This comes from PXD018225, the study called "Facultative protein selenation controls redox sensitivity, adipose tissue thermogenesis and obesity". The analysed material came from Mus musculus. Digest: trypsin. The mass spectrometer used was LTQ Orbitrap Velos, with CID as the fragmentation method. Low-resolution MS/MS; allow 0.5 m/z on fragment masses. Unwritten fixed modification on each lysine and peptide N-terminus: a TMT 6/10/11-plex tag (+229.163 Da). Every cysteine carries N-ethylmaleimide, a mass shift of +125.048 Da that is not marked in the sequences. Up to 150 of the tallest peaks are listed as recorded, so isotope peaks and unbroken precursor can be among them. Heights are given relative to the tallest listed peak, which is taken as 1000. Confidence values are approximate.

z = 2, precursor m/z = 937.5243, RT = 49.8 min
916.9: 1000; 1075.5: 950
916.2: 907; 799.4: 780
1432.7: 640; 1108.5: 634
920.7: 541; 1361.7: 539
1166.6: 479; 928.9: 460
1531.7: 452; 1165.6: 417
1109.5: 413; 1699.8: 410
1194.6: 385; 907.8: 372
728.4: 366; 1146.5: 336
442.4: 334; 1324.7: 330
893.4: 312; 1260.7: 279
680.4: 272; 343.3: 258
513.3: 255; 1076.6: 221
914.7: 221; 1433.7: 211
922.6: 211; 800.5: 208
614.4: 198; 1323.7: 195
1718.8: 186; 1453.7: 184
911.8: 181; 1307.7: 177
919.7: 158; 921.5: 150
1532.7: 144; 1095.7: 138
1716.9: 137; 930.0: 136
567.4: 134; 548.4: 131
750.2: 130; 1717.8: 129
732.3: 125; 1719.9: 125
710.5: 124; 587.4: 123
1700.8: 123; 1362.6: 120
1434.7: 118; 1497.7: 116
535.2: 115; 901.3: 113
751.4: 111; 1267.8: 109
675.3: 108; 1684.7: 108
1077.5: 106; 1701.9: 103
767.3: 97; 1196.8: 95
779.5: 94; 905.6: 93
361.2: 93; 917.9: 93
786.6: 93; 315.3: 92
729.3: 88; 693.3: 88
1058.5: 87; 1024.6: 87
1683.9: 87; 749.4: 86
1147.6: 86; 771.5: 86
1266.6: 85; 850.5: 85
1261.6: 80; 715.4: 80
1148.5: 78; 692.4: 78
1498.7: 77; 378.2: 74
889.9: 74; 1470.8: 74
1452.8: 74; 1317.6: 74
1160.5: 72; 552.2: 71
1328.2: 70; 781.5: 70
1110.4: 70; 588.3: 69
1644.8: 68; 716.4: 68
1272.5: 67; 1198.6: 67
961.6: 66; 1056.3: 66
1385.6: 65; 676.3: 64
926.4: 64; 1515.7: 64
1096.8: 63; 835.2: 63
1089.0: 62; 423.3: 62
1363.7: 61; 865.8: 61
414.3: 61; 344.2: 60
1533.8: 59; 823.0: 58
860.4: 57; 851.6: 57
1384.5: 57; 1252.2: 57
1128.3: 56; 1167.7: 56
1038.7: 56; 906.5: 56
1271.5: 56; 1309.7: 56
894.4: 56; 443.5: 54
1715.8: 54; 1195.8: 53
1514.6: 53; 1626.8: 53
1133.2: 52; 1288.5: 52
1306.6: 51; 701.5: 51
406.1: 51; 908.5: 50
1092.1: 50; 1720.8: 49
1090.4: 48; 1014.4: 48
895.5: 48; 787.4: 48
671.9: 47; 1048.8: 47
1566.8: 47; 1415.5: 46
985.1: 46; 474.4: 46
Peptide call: LVATNAPQAVLYNDR
Confidence: very strong
Calculated mass: 1873.0261 Da
Error: +4.3 ppm
Cleavages seen: 12 of 14
Measured neutral mass: 1873.034 Da
Termini: one end was not made by the enzyme
Order not fixed by the main ion series: P7-Q8, N13-D14
Peaks accounted for: 315.3: a1, 343.3: b1, 414.3: a2, 442.4: b2, 443.5: b2 13C, 513.3: b3, 614.4: b4, 680.4: y5, 710.5: b5-H2O, 728.4: b5, 729.3: b5 13C, 771.5: a6, 779.5: y6, 781.5: b6-H2O, 799.4: b6, 800.5: b6 13C, 850.5: y7, 851.6: y7 13C, 928.9: precursor-H2O^2+, 1024.6: b8, 1075.5: y9, 1076.6: y9 13C, 1095.7: b9, 1096.8: b9 13C, 1146.5: y10, 1147.6: y10 13C, 1194.6: b10, 1260.7: y11, 1261.6: y11 13C, 1307.7: b11, 1361.7: y12, 1362.6: y12 13C, 1432.7: y13, 1433.7: y13 13C, 1452.8: b12-H2O, 1453.7: b12-NH3, 1470.8: b12, 1531.7: y14, 1532.7: y14 13C, 1566.8: b13-H2O, 1699.8: b14, 1700.8: b14 13C